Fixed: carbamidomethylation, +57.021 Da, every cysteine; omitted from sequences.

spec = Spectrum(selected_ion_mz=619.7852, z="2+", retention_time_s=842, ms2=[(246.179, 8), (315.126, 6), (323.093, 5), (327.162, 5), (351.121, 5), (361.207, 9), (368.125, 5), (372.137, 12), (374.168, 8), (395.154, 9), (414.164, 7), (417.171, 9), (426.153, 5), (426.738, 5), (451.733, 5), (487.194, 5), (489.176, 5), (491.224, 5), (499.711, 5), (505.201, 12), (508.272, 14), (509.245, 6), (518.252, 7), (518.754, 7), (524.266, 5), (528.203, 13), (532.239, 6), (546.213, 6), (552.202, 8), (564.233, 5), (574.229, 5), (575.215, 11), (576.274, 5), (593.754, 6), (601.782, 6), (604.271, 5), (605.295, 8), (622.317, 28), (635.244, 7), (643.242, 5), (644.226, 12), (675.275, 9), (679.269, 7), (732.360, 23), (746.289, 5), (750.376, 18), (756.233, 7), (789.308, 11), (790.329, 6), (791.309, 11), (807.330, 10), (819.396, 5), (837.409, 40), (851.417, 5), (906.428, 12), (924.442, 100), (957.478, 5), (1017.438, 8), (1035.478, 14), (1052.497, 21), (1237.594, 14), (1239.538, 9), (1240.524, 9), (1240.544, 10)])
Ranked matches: {"GEQSSQNFDVK": "confident"}
Chemical formula: C51H79N15O21
Precursor error: -1.3 ppm
Cleavages seen: 8 of 10
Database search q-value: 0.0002
Protein match: Alpha-2-macroglobulin-like (LOC115206172, A0A673Z9L2)
Neutral mass: 1237.556 Da
Order taken from the database: G1-E2, V10-K11
Annotation: [(246.179, "y2"), (361.207, "y3"), (508.272, "y4"), (622.317, "y5"), (750.376, "y6"), (837.409, "y7"), (924.442, "y8"), (1052.497, "y9"), (315.126, "b3"), (605.295, "y5-NH3"), (732.360, "y6-H2O"), (819.396, "y7-H2O"), (906.428, "y8-H2O"), (1035.478, "y9-NH3"), (417.171, "int. SSQN"), (505.201, "int. QNFD")]

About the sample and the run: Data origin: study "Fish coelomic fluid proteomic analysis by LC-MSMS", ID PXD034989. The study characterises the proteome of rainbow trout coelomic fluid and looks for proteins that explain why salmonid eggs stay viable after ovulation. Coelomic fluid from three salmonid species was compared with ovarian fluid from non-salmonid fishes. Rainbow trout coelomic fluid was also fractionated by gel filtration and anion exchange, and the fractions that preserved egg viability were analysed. The digestion used trypsin. The instrument in this experiment was timsTOF Pro.